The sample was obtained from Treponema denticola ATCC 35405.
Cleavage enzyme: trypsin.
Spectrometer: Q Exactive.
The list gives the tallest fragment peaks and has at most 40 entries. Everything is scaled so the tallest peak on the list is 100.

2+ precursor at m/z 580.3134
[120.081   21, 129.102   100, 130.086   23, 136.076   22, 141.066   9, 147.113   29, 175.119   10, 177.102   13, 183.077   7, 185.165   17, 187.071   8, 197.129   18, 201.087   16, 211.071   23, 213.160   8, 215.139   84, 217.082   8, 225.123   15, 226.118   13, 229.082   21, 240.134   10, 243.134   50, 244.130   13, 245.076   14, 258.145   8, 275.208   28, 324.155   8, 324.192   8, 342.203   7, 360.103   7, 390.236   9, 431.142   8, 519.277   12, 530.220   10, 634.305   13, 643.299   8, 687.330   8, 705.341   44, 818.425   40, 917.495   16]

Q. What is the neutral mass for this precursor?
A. 1158.612 Da [(m/z − 1.00728) × 2].

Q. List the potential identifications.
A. ELVLADEDKK (prob. 99%)

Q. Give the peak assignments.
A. 129.102 y1-H2O; 130.086 y1-NH3; 147.113 y1; 185.165 int. LV-CO; 187.071 int. AD; 213.160 int. LV; 215.139 a2; 217.082 int. DE-CO; 225.123 b2-H2O; 243.134 b2; 244.130 int. DK; 245.076 int. DE; 275.208 y2; 324.192 b3-H2O; 342.203 b3; 360.103 int. DED; 390.236 y3; 431.142 int. ADED; 519.277 y4; 634.305 y5; 687.330 y6-H2O; 705.341 y6; 818.425 y7; 917.495 y8

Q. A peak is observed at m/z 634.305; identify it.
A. The signal at m/z 634.305 is annotated y5: the last 5 residues (DEDKK), charge 1+.

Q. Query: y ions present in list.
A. y1, y2, y3, y4, y5, y6, y7 and y8.

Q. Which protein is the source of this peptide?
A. Magnesium transporter MgtE (mgtE, Q73J58), residues 187 to 196.

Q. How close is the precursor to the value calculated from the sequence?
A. Since the calculated m/z is 580.3139, the error works out to -0.8 ppm.